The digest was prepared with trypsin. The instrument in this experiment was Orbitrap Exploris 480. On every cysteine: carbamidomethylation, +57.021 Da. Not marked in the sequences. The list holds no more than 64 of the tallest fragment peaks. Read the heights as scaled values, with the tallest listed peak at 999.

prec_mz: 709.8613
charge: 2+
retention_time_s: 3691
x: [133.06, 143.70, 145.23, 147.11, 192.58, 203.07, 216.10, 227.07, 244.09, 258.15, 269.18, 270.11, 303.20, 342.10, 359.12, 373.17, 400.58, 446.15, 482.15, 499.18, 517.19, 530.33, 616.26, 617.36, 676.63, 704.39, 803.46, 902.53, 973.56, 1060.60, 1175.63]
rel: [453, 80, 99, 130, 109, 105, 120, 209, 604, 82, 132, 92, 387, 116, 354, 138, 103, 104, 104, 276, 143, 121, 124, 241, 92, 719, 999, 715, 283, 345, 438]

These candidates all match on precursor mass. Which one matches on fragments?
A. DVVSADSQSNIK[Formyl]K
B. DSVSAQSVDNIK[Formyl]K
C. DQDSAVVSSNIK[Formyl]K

Option C, DQDSAVVSSNIK[Formyl]K.

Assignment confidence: strong, 90%
Marked peaks: {"y1": 147.11, "y2": 303.20, "y4": 530.33, "y5": 617.36, "y6": 704.39, "y7": 803.46, "y8": 902.53, "y9": 973.56, "y10": 1060.60, "y11": 1175.63, "b2": 244.09, "b3": 359.12, "b4": 446.15, "b5": 517.19, "b6": 616.26, "b2-NH3": 227.07, "b3-NH3": 342.10, "b5-H2O": 499.18, "a2": 216.10, "internal-DS": 203.07, "internal-DSAV": 373.17}